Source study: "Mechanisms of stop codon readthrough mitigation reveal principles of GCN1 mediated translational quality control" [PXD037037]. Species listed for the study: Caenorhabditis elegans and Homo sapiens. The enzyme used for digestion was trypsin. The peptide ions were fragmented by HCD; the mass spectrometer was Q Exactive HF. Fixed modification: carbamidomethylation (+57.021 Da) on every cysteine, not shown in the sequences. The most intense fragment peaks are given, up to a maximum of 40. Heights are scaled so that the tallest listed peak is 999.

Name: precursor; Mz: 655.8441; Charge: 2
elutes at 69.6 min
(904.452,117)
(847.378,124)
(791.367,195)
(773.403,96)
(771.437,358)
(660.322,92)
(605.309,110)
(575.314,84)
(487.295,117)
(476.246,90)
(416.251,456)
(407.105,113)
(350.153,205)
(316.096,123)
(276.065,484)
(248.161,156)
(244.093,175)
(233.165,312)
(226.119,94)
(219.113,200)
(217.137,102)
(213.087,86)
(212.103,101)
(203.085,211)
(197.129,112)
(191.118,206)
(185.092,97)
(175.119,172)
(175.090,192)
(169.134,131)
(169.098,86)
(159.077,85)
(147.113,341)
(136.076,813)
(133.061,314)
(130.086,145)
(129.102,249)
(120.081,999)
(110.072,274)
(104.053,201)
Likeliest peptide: FATGYPVVQSNK
ID confidence: good
Mods: none; Calculated mass: 1309.6667 Da; Matched intensity: 40%; Bonds covered: 5 of 11; Species: Caenorhabditis elegans; Stretches of unproven order: F1-A2, T3-Y5, P6-V7, Q9-N11
Ion assignments:
imm. F: 120.08
y1-H2O+: 129.10
y1-NH3+: 130.09
imm. Y: 136.08
y1+: 147.11
a2+: 191.12
b2+: 219.11
y4+: 476.25
y5+: 575.31
y7+: 771.44